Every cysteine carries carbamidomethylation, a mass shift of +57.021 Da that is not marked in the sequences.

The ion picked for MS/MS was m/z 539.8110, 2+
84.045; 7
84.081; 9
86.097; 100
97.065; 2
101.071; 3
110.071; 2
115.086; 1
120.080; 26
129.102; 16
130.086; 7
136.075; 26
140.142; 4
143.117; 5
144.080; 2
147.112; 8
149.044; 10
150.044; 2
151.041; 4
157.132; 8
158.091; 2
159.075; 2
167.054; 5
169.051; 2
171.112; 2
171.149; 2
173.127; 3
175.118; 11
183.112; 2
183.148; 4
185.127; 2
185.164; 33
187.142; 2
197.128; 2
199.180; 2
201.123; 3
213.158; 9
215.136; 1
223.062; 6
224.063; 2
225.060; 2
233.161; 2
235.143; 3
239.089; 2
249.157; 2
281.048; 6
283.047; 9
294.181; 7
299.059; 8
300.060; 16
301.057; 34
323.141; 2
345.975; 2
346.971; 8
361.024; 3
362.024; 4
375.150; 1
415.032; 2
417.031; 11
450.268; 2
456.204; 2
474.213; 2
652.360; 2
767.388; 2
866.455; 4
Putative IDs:
1. IVVDTTGVFK | 0.99
Protein: Glyceraldehyde 3-phosphate dehydrogenase (CDV28_13913, A0A521FZC6) | Residues: 107-116 | Neutral mass: 1077.607 Da | Order not shown by the fragments: I1-V2, G7-V8
Fragment ions: 84.081: imm. K-NH3 | 86.097: imm. L/I | 120.080: imm. F | 129.102: y1-H2O | 130.086: y1-NH3 | 147.112: y1 | 159.075: int. TG | 185.164: a2 | 213.158: b2 | 294.181: y2 | 375.150: int. DTTG | 450.268: y4 | 652.360: y6 | 767.388: y7 | 866.455: y8

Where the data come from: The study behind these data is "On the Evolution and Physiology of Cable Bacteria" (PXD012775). Source species: Candidatus Electronema. Metaproteomics of freshwater sediment enriched in the cable bacterium Candidatus Electronema sp. GS, used to support genome-based models of sulfide oxidation, carbon fixation and long-distance electron transport. Lysate aliquots were solubilized in water or 20–100% formic acid to depolymerize resistant proteins before label-free proteomics. Peptides were produced with trypsin as the protease. The experiment used Q Exactive as its mass spectrometer. Charge deconvolution was applied to those fragments whose charge was readable.